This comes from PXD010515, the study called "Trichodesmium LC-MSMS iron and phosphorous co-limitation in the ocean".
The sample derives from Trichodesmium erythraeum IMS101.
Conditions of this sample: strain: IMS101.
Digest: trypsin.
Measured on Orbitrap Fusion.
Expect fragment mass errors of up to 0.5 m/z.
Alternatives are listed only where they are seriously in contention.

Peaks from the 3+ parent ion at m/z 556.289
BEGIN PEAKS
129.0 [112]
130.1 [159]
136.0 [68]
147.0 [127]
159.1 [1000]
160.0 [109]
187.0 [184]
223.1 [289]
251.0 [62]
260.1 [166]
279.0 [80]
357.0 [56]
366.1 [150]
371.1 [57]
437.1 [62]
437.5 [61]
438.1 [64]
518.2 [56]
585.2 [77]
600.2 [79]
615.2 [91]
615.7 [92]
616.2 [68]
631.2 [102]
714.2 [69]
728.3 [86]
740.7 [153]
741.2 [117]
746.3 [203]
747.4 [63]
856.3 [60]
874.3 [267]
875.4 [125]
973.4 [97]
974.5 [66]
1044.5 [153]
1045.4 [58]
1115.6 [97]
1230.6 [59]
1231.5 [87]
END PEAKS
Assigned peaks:
y1 +K	147.0
y2 +L	260.1
y4 +EE	518.2
y5 +L	631.2
y6 +D	746.3
y7 +K	874.3
y7²⁺	437.5
y8 +V	973.4
y9 +A	1044.5
y10 +A	1115.6
y11 +D	1230.6
y11²⁺	615.7
y13²⁺ +SY	740.7
b2 +SV	187.0
b4 +SY	437.1
y1-H2O	129.0
y3-H2O	371.1
y6-H2O	728.3
a2	159.1
immonium Y	136.0
y6 M+1	747.4
y7 M+1	875.4
y8 M+1	974.5
y9 M+1	1045.4
Call: SVSYDAAVKDLEELK - 99%
Mods: none
Chemical formula: C73H119N17O27
Bond coverage: 11 of 14
Source protein: oligopeptidase A (Tery_4649, Q10VV5)
Location: 311-325
Residues whose order the peaks leave open: S1-V2, S3-Y4